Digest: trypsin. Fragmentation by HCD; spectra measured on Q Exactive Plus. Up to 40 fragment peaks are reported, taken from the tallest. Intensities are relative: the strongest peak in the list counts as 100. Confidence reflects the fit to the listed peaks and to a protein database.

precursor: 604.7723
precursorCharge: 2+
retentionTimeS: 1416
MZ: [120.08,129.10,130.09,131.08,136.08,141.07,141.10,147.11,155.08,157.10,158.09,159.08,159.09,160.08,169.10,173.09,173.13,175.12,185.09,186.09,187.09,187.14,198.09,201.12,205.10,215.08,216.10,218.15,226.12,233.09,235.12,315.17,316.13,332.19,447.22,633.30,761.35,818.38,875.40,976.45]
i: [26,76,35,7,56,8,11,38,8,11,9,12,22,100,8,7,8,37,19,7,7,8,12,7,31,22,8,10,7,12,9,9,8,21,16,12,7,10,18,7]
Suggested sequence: MTTGGGAWDNAK (prob. 0.99)
Mods: none
Chemical formula: C50H77N15O18S
Precursor error: +0.7 ppm
Intensity explained: 52%
Backbone bonds with an ion: 9 of 11
Order not shown by the fragments: M1-T2, G6-A7
Peaks accounted for:
mz,ion
129.10,y1-H2O
130.09,y1-NH3
147.11,y1
159.09,Imm-W
186.09,internal GGA
198.09,internal TGG-H2O
201.12,y2-NH3
205.10,a2
215.08,b2-H2O
216.10,internal TGG
218.15,y2
233.09,b2
315.17,y3-NH3
316.13,b3-H2O
332.19,y3
447.22,y4
633.30,y5
761.35,y7
818.38,y8
875.40,y9
976.45,y10